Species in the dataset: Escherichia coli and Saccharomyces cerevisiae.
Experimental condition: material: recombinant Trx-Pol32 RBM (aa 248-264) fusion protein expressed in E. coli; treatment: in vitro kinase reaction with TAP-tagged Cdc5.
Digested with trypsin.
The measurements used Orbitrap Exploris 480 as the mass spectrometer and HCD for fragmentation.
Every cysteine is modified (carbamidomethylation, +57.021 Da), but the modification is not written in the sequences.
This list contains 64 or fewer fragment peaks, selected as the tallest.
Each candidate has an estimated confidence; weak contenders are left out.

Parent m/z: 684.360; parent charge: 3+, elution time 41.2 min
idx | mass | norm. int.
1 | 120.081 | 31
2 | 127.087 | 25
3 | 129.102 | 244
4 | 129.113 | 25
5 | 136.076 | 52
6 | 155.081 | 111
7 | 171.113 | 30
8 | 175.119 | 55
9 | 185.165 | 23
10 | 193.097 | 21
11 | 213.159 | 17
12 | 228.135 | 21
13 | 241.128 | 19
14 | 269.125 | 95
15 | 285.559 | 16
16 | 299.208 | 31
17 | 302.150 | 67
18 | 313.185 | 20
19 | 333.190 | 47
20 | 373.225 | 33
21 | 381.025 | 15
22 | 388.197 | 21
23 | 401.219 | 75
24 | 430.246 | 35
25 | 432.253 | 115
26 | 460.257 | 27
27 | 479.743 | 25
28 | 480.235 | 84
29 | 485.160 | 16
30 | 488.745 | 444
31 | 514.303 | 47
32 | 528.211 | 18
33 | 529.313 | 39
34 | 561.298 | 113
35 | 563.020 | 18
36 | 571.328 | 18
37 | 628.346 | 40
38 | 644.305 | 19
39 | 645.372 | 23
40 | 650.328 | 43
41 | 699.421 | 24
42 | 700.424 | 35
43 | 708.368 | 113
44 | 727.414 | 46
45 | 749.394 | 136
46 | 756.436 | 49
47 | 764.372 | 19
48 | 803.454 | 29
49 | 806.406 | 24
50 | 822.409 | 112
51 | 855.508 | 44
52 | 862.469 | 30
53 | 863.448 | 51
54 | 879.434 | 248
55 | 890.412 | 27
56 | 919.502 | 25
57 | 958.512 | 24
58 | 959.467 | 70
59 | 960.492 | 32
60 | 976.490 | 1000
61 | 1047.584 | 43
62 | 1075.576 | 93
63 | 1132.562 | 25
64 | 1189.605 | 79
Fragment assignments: 120.081 = imm(F); 127.087 = int. PG-CO; 129.113 = imm(R); 136.076 = imm(Y); 155.081 = int. PG; 171.113 = int. IG; 175.119 = y1; 185.165 = int. VI-CO; 193.097 = a2; 213.159 = int. VI; 228.135 = int. IGG; 269.125 = int. PGN; 302.150 = int. PGF; 333.190 = y3; 401.219 = int. PGFV; 430.246 = int. KPGF; 432.253 = y4; 460.257 = b9^2; 479.743 = y9-H2O^2; 480.235 = y9-NH3^2; 488.745 = y9^2; 514.303 = int. PGFVI; 561.298 = y5; 644.305 = int. PGNFEV; 650.328 = b6; 708.368 = y6; 749.394 = b7; 822.409 = y7; 862.469 = b8; 879.434 = y8; 919.502 = b9; 958.512 = b10-H2O; 959.467 = y9-NH3; 976.490 = y9; 1075.576 = b11; 1132.562 = y11; 1189.605 = y12
Candidate: GYKPGFVIGGVPGNFEVSAR - very high, 99%
Elemental formula: C95H143N25O26; Monoisotopic mass: 2050.0636 Da; Matched intensity: 78%; Bond coverage: 12 of 19; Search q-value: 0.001